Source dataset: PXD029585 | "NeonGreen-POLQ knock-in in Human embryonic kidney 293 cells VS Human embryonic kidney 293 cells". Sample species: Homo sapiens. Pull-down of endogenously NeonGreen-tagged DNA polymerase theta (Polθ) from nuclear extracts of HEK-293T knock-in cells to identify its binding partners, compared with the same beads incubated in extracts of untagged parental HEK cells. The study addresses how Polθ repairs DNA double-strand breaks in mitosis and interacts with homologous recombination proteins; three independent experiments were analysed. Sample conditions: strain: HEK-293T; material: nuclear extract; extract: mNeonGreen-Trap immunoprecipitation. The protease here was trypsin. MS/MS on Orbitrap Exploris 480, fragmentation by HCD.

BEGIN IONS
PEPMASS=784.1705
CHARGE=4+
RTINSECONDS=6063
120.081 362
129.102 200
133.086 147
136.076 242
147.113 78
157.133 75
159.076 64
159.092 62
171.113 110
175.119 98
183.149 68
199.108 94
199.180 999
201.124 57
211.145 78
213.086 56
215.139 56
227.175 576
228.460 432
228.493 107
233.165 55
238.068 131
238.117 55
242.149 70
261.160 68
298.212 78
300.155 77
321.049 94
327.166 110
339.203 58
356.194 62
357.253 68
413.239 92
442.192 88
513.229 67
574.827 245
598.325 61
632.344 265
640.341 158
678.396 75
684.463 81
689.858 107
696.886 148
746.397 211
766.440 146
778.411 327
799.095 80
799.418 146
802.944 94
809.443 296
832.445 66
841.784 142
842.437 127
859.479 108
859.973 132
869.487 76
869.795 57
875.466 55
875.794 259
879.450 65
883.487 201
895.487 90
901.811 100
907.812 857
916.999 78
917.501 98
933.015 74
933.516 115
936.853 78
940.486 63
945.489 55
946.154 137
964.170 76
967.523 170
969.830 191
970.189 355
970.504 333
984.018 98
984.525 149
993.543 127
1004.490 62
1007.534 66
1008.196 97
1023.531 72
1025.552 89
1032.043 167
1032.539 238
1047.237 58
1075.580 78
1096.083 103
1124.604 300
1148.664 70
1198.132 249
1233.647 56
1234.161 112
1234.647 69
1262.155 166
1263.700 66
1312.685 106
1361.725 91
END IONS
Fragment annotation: 175.119: y1 | 1148.664: y10 | 574.827: y10++ | 1263.700: y11 | 632.344: y11++ | 689.858: y12++ | 746.397: y13++ | 802.944: y14++ | 859.479: y15++ | 916.999: y16++ | 967.523: y17++ | 1032.043: y18++ | 1096.083: y19++ | 1124.604: y20++ | 1198.132: y21++ | 799.095: y21+++ | 1233.647: y22++ | 1262.155: y23++ | 841.784: y23+++ | 1312.685: y24++ | 875.466: y24+++ | 907.812: y25+++ | 946.154: y26+++ | 969.830: y27+++ | 1007.534: y28+++ | 227.175: b2 | 298.212: b3 | 413.239: b4 | 832.445: y7-NH3 | 1023.531: y18-NH3++ | 869.487: b17-H2O++ | 1234.161: b24-H2O++ | 1234.647: b24-NH3++ | 199.180: a2 | 159.076: TG internal | 171.113: PT-CO internal | 199.108: PT internal | 201.124: SL internal | 213.086: DP internal | 233.165: IF-CO internal | 261.160: IF internal | 300.155: LAD internal | 327.166: PTGA internal | 120.081: imm. F | 917.501: y16++ 13C | 1032.539: y18++ 13C
Best hit: LLADPTGAFGKETDLLLDDSLVSIFGNRR
Match confidence: 99%
Runners-up: none
Calculated monoisotopic mass: 3132.6455 Da | Organism: Homo sapiens | Observed mass: 3132.653 Da | Order not shown by the fragments: S20-R28